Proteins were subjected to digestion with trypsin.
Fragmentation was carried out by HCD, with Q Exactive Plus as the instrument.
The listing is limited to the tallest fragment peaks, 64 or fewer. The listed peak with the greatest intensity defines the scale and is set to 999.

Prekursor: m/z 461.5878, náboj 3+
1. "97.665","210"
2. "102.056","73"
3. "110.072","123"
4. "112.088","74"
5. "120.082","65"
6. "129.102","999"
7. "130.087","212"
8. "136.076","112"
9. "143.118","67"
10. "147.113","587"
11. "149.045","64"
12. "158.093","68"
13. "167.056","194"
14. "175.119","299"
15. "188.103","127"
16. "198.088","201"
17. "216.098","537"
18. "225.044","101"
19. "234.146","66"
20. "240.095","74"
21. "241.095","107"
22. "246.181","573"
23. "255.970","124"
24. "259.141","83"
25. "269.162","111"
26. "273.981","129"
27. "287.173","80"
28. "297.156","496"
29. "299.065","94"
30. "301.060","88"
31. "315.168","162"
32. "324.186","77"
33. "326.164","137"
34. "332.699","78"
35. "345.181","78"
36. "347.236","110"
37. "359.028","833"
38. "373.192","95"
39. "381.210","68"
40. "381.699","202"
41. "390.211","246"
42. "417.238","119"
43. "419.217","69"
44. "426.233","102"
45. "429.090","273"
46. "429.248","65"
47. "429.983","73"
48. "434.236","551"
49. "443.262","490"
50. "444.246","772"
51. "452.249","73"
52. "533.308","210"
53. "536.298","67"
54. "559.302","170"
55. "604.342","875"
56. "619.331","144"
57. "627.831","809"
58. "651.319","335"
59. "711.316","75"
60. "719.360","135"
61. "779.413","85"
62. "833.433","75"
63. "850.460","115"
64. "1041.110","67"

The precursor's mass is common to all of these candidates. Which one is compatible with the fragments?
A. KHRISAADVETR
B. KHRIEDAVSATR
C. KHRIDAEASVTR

Selected: B, KHRIEDAVSATR.

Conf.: very strong, 99%
Interpreted peaks: imm. E = 102.06 | imm. H = 110.07 | imm. R-NH3 = 112.09 | y1-NH3+ = 158.09 | y1+ = 175.12 | y2-NH3+ = 259.14 | b5-NH3++ = 324.19 | b5++ = 332.70 | b6-H2O++ = 381.21 | b6-NH3++ = 381.70 | b6++ = 390.21 | y4+ = 434.24 | y5+ = 533.31 | internal HRIE = 536.30 | y10++ = 559.30 | y6+ = 604.34 | y11++ = 627.83 | y7+ = 719.36 | b6+ = 779.41 | b7-NH3+ = 833.43 | b7+ = 850.46